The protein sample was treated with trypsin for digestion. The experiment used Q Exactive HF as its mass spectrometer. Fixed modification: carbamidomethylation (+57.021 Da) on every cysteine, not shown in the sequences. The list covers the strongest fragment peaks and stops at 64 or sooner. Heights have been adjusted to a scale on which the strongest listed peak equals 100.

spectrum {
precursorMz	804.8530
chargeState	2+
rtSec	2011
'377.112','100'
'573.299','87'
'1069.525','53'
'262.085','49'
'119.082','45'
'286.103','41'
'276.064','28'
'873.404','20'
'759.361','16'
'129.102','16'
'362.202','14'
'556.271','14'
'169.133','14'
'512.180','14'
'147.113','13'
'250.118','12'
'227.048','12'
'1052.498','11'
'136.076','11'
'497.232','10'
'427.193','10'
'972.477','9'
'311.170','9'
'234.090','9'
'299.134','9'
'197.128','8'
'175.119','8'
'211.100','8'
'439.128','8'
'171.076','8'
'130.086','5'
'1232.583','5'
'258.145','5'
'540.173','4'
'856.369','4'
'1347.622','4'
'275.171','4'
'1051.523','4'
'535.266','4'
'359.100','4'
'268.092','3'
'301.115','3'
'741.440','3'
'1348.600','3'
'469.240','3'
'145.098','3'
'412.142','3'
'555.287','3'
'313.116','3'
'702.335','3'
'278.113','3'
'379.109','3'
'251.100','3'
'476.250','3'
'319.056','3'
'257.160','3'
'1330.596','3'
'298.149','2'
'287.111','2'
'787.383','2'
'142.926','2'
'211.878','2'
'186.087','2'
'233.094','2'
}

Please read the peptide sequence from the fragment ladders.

Precursor at m/z 804.8530 and 2+, hence neutral mass 1607.691 Da.

Reading from the C-terminal end, the y series starts at water plus a proton (19.018):
y1 147.113: +128.095 = K
y2 275.171: +128.058 = Q
y3 362.202: +87.031 = S
y4 476.250: +114.048 = N
y5 573.299: +97.049 = P
y6 702.335: +129.036 = E
y7 759.361: +57.026 = G
y8 873.404: +114.043 = N
y9 972.477: +99.073 = V
y10 1069.525: +97.048 = P
y11 1232.583: +163.058 = Y
y12 1347.622: +115.039 = D
Going from the last y ion to the whole peptide (MH+): 261.08 = a mass that would fit C(+57.02) + T, or M(+15.99) + N

b series | from N-terminus | start H+ (1.007):
b2 262.085: +261.078 = a mass that would fit C(+57.02) + T, or M(+15.99) + N
b3 377.112: +115.027 = D
b4 540.173: +163.061 = Y

Partial sequence: (261.078 Da)DYPVNGEPNSQK.

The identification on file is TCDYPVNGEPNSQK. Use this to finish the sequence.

TC(+57.02) accounts for the 261.078 gap (calc. 261.078).
The peptide's calculated mass is 1607.689 Da.

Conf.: 99%
Peaks accounted for: [(129.102, "y1-H2O"), (130.086, "y1-NH3"), (136.076, "imm. Y"), (147.113, "y1"), (169.133, "internal PV-CO"), (197.128, "internal PV"), (234.090, "a2"), (257.160, "y2-H2O"), (258.145, "y2-NH3"), (262.085, "b2"), (275.171, "y2"), (276.064, "internal CD"), (299.134, "internal PNS"), (301.115, "internal NGE"), (311.170, "internal PVN"), (359.100, "b3-H2O"), (362.202, "y3"), (377.112, "b3"), (427.193, "internal PNSQ"), (439.128, "internal CDY"), (476.250, "y4"), (497.232, "internal PVNGE"), (512.180, "a4"), (535.266, "y10²⁺"), (540.173, "b4"), (555.287, "y5-H2O"), (556.271, "y5-NH3"), (573.299, "y5"), (702.335, "y6"), (759.361, "y7"), (873.404, "y8"), (972.477, "y9"), (1051.523, "y10-H2O"), (1052.498, "y10-NH3"), (1069.525, "y10"), (1232.583, "y11"), (1330.596, "y12-NH3"), (1347.622, "y12")]